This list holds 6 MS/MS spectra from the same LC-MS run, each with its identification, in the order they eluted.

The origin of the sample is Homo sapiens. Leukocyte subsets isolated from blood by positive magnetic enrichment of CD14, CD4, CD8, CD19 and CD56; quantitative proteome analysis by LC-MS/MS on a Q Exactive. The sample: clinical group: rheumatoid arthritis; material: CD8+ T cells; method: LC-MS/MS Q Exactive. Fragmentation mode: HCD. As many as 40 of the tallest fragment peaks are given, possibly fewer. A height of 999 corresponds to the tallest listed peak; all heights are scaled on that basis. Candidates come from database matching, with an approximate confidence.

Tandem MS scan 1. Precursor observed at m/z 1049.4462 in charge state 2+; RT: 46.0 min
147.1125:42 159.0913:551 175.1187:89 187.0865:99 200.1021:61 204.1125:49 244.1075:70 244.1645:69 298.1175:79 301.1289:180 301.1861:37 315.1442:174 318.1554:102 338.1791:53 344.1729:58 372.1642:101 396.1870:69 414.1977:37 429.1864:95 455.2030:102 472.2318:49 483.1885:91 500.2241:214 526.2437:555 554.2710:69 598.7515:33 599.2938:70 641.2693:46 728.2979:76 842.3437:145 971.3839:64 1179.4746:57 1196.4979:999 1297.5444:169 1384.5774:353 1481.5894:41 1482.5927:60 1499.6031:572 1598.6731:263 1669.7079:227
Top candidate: GGWQAVDSTPQENSDGMYR
Match confidence: near certain, 99%
Marked peaks: y10 (1196.4979), y13 (1499.6031), y4 (526.2437), imm W (159.0913), y12 (1384.5774), y14 (1598.6731), y15 (1669.7079), b5 (500.2241), b3 (301.1289), internal WQ (315.1442), y11 (1297.5444), y7 (842.3437), internal GWQ (372.1642), b4 (429.1864), y1 (175.1187), y6 (728.2979), b6 (599.2938), internal GW (244.1075), y8 (971.3839), internal QA (200.1021), y13-H2O isotope (1482.5927), y10-NH3 (1179.4746), y2 (338.1791), a5 (472.2318), y5 (641.2693), y13-H2O (1481.5894), internal QAVD (414.1977), y10 2+ (598.7515)

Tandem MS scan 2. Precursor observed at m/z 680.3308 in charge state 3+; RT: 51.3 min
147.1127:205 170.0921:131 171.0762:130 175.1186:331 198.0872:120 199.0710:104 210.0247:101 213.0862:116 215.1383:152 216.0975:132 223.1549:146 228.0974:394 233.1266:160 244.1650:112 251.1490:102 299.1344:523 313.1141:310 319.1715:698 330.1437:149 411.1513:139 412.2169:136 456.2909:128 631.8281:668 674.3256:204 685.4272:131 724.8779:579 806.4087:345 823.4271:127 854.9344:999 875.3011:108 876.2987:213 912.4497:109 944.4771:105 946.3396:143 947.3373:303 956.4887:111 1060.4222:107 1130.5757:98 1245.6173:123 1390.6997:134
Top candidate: QSDPYSVPARDYLIDGSR
Match confidence: very likely, 90%
Marked peaks: y15 2+ (854.9344), y3 (319.1715), y11 2+ (631.8281), y13 2+ (724.8779), y14 2+ (806.4087), y1 (175.1186), b3-H2O (313.1141), prec-H2O 3+ (674.3256), b4-NH3 (411.1513), y7 2+ (412.2169), b2 (216.0975), y7 (823.4271), y11-NH3 (1245.6173), b2-H2O (198.0872), internal DP (213.0862), y16 2+ (912.4497), b2-NH3 (199.0710)

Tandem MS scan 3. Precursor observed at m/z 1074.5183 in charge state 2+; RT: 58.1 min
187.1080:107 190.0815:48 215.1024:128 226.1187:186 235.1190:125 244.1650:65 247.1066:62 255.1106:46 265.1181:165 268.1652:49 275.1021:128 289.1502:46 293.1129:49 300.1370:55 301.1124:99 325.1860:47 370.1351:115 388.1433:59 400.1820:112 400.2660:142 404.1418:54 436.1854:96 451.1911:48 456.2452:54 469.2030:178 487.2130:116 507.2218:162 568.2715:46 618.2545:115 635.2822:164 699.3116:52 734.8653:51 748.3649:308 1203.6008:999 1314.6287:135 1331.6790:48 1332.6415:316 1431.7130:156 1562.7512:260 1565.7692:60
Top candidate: VDGQSVMVEPGTTVLQAC[Carbamidomethyl]EK
Match confidence: near certain, 99%
Marked peaks: y11 (1203.6008), y12 (1332.6415), y6 (748.3649), y14 (1562.7512), b5-H2O (469.2030), y5 (635.2822), y4 (507.2218), y13 (1431.7130), y12-H2O (1314.6287), b2 (215.1024), b5 (487.2130), y5-NH3 (618.2545), b4 (400.1820), a2 (187.1080), internal DGQ (301.1124), y3 (436.1854), internal DGQS (388.1433), internal PGTTV (456.2452), b7-H2O (699.3116), b6-H2O (568.2715)

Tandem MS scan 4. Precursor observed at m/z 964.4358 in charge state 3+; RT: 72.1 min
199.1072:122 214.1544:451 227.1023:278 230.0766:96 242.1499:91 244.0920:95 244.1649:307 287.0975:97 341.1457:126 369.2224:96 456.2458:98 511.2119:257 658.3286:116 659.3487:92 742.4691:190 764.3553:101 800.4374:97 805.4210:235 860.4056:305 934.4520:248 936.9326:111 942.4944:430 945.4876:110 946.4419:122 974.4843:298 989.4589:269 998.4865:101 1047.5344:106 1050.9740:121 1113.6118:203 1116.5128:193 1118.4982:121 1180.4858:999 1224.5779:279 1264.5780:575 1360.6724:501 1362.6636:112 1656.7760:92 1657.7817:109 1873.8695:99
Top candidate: QIGGDGMMDITDTYKFQEGQEEERL with an M+1 precursor
Match confidence: very likely, 90%
Marked peaks: y10 (1264.5780), a2 (214.1544), y7 (860.4056), y8 (989.4589), b6-NH3 (511.2119), y18 2+ (1116.5128), y17 2+ (1050.9740), y15 2+ (936.9326), y13 isotope (1657.7817), internal GGDG (287.0975), internal GGD (230.0766), y13 (1656.7760), b2 (242.1499)

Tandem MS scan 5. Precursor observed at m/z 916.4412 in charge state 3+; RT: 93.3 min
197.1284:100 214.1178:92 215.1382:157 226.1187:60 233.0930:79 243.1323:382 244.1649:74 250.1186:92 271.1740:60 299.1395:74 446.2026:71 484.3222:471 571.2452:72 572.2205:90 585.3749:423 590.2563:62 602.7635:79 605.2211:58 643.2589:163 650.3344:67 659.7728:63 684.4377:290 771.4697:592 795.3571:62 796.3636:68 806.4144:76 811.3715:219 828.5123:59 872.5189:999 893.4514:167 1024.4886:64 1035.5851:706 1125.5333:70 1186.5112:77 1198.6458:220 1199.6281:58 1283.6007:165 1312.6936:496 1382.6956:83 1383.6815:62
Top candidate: IEMNTEEAANTMVNYYTSVTPVLR with an M+1 precursor
Match confidence: very likely, 90%
Marked peaks: y8 (872.5189), y9 (1035.5851), y7 (771.4697), y11 (1312.6936), y4 (484.3222), y5 (585.3749), b2 (243.1323), y6 (684.4377), y10 (1198.6458), a2 (215.1382), internal PV (197.1284), internal VN (214.1178), internal TM (233.0930), b11-H2O (1186.5112), b5-H2O (571.2452), internal NTMV (446.2026), y2-NH3 (271.1740)

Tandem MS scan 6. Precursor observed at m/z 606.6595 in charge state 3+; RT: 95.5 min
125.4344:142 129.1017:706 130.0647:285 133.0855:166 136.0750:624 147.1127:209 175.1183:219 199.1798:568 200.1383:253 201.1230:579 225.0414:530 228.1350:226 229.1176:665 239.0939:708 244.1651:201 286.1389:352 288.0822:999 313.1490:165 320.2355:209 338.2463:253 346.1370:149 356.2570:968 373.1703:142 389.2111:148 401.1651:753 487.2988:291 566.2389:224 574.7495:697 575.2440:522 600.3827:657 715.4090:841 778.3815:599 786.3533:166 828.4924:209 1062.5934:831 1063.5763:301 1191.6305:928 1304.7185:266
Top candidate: IDGDLIESFLDISRPK
Match confidence: near certain, 99%
Marked peaks: internal DGD (288.0822), y10 (1191.6305), y6 (715.4090), y9 (1062.5934), b4 (401.1651), y1-H2O (129.1017), b2 (229.1176), y5 (600.3827), a2 (201.1230), b3 (286.1389), y4 (487.2988), y11 (1304.7185), y7 (828.4924), y1 (147.1127), y2 (244.1651), a4 (373.1703)